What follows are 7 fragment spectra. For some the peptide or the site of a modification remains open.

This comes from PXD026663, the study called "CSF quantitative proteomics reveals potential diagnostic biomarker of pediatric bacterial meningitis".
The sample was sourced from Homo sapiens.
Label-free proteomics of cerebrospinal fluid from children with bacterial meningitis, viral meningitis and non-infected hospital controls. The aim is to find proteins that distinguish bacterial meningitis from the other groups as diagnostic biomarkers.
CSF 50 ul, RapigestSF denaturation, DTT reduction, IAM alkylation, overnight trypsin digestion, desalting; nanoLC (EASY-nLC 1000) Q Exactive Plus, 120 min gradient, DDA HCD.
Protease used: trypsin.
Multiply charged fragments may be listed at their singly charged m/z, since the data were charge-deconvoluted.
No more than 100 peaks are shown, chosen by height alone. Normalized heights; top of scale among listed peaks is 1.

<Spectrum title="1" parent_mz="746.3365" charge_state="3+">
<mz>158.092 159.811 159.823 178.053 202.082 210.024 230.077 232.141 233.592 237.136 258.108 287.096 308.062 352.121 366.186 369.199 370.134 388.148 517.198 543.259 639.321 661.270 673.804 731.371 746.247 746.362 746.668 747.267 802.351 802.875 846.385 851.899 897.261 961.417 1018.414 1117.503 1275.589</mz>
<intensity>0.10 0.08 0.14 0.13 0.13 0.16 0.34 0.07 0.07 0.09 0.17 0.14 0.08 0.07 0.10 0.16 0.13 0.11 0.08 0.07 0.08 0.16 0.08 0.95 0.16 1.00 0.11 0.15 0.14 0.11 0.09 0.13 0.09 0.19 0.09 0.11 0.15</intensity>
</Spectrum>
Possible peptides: {"[+57.0215]-GDGTFVDAAASAGVDDPHQHGR": "70%", "another sequence or form": "30%"}
Fragment ions:
y(6)	731.37
b(2)	230.08
y(8)	961.42
int. DAA	258.11
y(3)	369.20
y(12)	1275.59
y(16) 2+	802.35
b(3)	287.10
a(2)	202.08
y(17) 2+	851.90
b(4)-H2O	370.13
b(4)	388.15
y(10)	1117.50
y(6) 2+	366.19
y(1)-NH3	158.09
y(7)	846.39
b(5)-H2O	517.20
y(13) 2+	673.80
y(2)	232.14

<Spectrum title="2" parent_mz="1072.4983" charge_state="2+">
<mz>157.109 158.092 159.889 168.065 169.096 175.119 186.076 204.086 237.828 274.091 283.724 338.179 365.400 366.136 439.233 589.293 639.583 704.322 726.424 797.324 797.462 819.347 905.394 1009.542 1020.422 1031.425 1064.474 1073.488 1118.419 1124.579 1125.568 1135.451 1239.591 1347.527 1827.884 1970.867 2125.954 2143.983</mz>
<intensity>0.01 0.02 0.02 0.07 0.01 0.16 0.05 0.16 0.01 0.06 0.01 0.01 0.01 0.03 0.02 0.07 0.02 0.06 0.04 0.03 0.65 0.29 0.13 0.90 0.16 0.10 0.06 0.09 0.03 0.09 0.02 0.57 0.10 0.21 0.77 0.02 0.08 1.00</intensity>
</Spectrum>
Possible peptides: {"NSDPALGLDDDPDAPAAQLAR with a sodium ion in place of a proton (+21.982 Da); the site is not settled": "40%", "another sequence or form": "60%"}
Fragment ions:
precursor	2143.98
y(10)	1009.54
y(18)	1827.88
y(8)	797.46
b(11)	1135.45
b(13)	1347.53
y(1)	175.12
b(10)	1020.42
b(9)	905.39
y(12)	1239.59
int. PALGLD[+21.9819]	589.29
y(7)	726.42
b(11)-NH3	1118.42
y(1)-NH3	158.09
int. PA	169.10
y(1)-H2O	157.11

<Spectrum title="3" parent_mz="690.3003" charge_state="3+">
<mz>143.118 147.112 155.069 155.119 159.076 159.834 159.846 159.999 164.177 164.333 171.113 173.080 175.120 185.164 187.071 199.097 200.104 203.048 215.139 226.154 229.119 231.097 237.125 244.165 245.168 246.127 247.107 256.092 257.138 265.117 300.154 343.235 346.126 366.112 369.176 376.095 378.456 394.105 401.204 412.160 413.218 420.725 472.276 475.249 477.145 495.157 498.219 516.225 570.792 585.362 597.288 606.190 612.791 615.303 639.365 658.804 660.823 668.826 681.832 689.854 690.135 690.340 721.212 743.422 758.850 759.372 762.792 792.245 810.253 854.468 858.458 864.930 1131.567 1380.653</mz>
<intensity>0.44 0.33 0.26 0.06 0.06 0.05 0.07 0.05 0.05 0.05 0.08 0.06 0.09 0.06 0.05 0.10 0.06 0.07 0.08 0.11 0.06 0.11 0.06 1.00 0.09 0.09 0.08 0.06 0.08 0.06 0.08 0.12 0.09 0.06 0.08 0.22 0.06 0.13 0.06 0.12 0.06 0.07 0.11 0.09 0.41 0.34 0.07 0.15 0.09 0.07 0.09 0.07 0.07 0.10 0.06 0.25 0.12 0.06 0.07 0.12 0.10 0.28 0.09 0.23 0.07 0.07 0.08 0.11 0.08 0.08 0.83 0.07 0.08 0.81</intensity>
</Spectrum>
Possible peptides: {"C[+39.9949]SYTEDAQC[+57.0215]IDGTIEVPK": "70%", "another sequence or form": "30%"}
Fragment ions:
y(2)	244.17
y(8)	858.46
b(4)-H2O	477.15
b(4)	495.16
y(1)	147.11
y(7)	743.42
b(3)-H2O	376.10
b(3)	394.11
y(3)	343.24
int. TE	231.10
b(7)-H2O	792.25
y(2)-H2O	226.15
y(4)	472.28
int. TED	346.13
b(6)-H2O	721.21
y(2) M+1	245.17
int. TI	215.14
int. YT-H2O	247.11
y(10)	1131.57
b(7)	810.25
y(5)	585.36
b(5)-H2O	606.19
a(2)	203.05
y(8)-H2O 2+	420.73
int. AQ	200.10
int. YT	265.12
int. GTIE	401.20
int. ID	229.12
int. YT-CO	237.13
int. GT	159.08
a(3)	366.11
int. DA	187.07

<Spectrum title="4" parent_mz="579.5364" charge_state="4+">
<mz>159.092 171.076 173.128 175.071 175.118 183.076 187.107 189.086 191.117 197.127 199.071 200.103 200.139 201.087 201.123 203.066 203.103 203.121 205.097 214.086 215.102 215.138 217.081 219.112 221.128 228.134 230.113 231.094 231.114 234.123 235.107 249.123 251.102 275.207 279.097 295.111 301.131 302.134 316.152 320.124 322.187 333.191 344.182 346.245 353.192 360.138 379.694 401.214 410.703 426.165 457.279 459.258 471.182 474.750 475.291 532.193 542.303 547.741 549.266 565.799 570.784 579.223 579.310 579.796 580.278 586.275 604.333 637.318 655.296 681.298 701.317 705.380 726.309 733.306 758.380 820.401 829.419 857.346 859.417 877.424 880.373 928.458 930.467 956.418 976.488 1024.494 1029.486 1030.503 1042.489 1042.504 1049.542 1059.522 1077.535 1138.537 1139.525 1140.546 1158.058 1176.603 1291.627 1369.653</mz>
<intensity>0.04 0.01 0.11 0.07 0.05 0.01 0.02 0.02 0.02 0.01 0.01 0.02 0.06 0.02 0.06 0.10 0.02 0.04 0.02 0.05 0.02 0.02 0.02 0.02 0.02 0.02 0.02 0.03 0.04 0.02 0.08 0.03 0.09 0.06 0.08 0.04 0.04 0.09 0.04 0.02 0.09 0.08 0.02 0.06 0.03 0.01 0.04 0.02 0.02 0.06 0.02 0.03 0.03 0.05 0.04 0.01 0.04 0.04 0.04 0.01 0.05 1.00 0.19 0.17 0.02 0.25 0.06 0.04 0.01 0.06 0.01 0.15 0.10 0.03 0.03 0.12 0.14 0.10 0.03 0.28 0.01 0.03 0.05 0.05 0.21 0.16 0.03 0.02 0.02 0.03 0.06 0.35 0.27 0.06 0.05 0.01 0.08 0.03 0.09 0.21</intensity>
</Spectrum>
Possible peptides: {"KLYHSEAFTVN[+0.9840]FGDTEEAKK": "90%", "KLYHSEAFTVNFGDTEEAKK selected as M+1": "5%"}
Theoretical neutral mass: 2314.1117 Da
Bond coverage: 14 of 19
Protein's organism: Homo sapiens
Fragment ions, taking the likeliest candidate:
b(9)-H2O	1059.52
y(8)	877.42
b(9)	1077.54
b(8)	976.49
y(9)	1024.49
y(6)	705.38
b(7)	829.42
y(7)	820.40
int. TV-CO	173.13
b(11)	1291.63
precursor 2+	1158.06
y(3)	346.25
a(9)	1049.54
y(5)	604.33
int. AK	200.14
y(2)	275.21
int. TV	201.12
y(10)	1139.53
int. FT-H2O	231.11
int. TVN[+0.9840]	316.15
b(6) 2+	379.69
y(4)	475.29
int. YH	301.13
b(11)-H2O 2+	637.32
b(4)	542.30
y(6) 2+	353.19
y(8)-H2O	859.42
b(10)	1176.60
int. FT	249.12
b(6)	758.38
int. SE	217.08
int. VN[+0.9840]	215.10
int. VN[+0.9840]-CO	187.11
y(6)-H2O 2+	344.18
int. FT-CO	221.13
int. N[+0.9840]FG	320.12
int. FG	205.10
int. AF	219.11
int. AF-CO	191.12
int. SE-CO	189.09
y(7) 2+	410.70
int. EA	201.09
y(4)-H2O	457.28
int. TEE	360.14
int. SE-H2O	199.07
int. EA-H2O	183.08

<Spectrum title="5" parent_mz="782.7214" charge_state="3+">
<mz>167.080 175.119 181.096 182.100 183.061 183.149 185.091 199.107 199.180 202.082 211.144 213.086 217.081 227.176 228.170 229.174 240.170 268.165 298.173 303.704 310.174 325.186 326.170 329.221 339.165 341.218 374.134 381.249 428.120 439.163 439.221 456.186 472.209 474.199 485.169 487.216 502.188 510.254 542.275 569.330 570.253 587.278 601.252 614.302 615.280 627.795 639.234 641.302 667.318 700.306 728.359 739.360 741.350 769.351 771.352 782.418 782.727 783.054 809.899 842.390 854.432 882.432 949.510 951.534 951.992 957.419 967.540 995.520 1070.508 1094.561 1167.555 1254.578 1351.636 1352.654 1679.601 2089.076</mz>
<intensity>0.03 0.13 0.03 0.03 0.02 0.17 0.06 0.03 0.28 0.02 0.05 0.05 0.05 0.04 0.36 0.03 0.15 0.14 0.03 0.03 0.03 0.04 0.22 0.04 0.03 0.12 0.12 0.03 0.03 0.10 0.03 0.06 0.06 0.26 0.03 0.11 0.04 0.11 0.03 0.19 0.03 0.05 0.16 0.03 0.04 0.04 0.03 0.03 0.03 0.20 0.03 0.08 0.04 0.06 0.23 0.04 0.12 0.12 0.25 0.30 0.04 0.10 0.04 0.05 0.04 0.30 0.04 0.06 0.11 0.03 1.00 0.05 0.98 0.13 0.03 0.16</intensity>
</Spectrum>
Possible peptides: {"LLQD[-18.0106]EFPGIPSPLDAAVEC[+57.0215]HR": "55%", "LLQDE[-18.0106]FPGIPSPLDAAVEC[+57.0215]HR": "30%", "another sequence or form": "15%"}
Protein's organism: Homo sapiens
Fragment ions, taking the likeliest candidate:
y(10)	1167.56
y(12)	1351.64
y(7)	842.39
y(8)	957.42
a(2)	199.18
y(15) 2+	809.90
y(6)	771.35
int. PLD	326.17
y(5)	700.31
int. IP-CO	183.15
y(4)	601.25
int. PGI	268.17
y(1)	175.12
int. D[-18.0106]EF	374.13
int. PSPLD	510.25
y(9)	1070.51
b(8)	882.43
int. PS	185.09
y(3)	472.21
b(9)	995.52
y(11)	1254.58
int. IP	211.14
int. QD[-18.0106]EF	502.19
y(11) 2+	627.80
a(8)	854.43
b(2)	227.18
int. IPS	298.17
b(6)	728.36
y(12)-H2O 2+	667.32
int. LQD[-18.0106]	339.17
int. PS-H2O	167.08

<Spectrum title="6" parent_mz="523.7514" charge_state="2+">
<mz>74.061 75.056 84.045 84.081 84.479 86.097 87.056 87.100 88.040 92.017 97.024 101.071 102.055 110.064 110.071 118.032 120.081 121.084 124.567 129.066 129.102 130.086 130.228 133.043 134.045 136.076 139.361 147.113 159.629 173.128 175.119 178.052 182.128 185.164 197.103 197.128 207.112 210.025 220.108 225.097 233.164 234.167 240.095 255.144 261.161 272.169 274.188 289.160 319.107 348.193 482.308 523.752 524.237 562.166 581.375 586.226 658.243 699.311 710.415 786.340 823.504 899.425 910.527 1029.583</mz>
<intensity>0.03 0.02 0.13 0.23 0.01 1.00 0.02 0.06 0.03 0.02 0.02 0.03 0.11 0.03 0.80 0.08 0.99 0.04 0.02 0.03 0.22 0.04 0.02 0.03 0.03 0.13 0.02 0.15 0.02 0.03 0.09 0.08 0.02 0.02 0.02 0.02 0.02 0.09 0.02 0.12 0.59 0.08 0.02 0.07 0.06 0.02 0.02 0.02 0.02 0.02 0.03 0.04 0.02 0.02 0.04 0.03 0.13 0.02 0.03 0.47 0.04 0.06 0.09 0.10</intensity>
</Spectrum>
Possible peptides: {"FISLGEAC[+57.0215]K, carrying a sodium ion in place of a proton (+21.982 Da) at an undetermined site": "90%"}
Protein's organism: Homo sapiens
Fragment ions:
imm. L/I	86.10
imm. F	120.08
a(2)	233.16
y(7)	786.34
imm. K-NH3	84.08
y(1)-H2O	129.10
y(1)	147.11
a(2) M+1	234.17
b(2)	261.16
imm. L/I M+1	87.10
y(8)	899.43
y(1)-NH3	130.09
imm. F M+1	121.08
precursor 2+	523.75
imm. C(cam)	133.04
y(5)	586.23
y(6)	699.31
b(3)	348.19

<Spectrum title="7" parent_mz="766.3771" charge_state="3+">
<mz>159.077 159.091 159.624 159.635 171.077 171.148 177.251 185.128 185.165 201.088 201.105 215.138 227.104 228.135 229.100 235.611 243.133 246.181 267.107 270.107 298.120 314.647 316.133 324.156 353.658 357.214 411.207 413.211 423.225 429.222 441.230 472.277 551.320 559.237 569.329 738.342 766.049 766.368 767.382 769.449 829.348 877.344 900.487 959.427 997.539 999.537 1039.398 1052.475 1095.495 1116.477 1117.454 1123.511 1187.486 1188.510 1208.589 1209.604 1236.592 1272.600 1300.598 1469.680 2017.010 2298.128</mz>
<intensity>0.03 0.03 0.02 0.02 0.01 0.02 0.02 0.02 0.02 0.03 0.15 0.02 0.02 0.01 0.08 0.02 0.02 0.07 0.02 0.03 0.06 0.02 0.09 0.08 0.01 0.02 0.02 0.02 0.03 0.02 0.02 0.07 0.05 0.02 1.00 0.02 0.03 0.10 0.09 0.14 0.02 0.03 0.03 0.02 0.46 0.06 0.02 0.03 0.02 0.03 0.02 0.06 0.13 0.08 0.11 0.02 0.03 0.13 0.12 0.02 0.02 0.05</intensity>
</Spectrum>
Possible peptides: {"GTEAAGAM[+15.9949]FLEAIPMSIPPEVK with a sodium ion in place of a proton (+21.982 Da); the site is not settled": "40%", "another sequence or form": "60%"}
Fragment ions:
y(5)	569.33
y(9)	997.54
int. PM-CO	201.11
y(7)	769.45
a(13)	1272.60
b(13)	1300.60
int. PMS	316.13
int. PPE	324.16
int. PM	229.10
y(4)	472.28
y(2)	246.18
b(12)-CH4SO	1123.51
int. PMS-H2O	298.12
y(5)-H2O	551.32
b(13)-CH4SO	1236.59
int. PPEV	423.23
b(11)	1116.48
y(8)	900.49
int. EA	201.09
b(2)	159.08
int. LE	243.13
int. AI	185.13
y(3)-H2O	357.21
int. PE	227.10
int. LE-CO	215.14